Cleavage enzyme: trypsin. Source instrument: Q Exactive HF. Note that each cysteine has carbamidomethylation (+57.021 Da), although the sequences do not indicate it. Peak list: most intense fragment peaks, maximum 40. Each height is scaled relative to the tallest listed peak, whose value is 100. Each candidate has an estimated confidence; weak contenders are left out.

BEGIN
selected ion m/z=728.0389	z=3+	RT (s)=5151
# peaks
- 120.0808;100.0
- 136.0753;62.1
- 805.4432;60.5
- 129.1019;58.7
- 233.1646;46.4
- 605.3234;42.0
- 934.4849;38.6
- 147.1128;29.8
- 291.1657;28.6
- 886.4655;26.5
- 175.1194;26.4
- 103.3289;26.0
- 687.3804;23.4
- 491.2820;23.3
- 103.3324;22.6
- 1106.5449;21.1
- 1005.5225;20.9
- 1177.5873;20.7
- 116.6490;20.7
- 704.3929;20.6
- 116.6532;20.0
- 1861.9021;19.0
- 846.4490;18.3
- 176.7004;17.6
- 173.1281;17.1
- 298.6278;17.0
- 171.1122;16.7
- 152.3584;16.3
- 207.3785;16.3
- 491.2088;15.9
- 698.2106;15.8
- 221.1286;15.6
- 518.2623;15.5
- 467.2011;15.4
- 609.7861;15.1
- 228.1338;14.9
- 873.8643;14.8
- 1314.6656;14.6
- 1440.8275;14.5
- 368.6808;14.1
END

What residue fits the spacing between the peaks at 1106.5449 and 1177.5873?
They sit 71.0424 apart, and that matches alanine (A) (residue mass 71.0371).

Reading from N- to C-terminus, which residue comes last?
K (lysine).

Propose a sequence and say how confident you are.
FLDDPKGIYGAAETVNSIGSK (confident, 99%)

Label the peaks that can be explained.
Imm-F 120.08
y1-H2O 129.10
Imm-Y 136.08
y1 147.11
internal-GI 171.11
a2 233.16
y3 291.17
b4 491.21
y5 491.28
y6 605.32
y7 704.39
y8 805.44
y17(2+) 846.45
b8 886.47
y9 934.48
y10 1005.52
b10 1106.54
b11 1177.59

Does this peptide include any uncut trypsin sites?
1, C-terminal to K6.

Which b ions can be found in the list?
b4, b8, b10 and b11.

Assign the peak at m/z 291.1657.
m/z 291.1657, ion y3, the last 3 residues (GSK), charge 1+.

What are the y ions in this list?
y1, y3, y5, y6, y7, y8, y9, y10 and y17.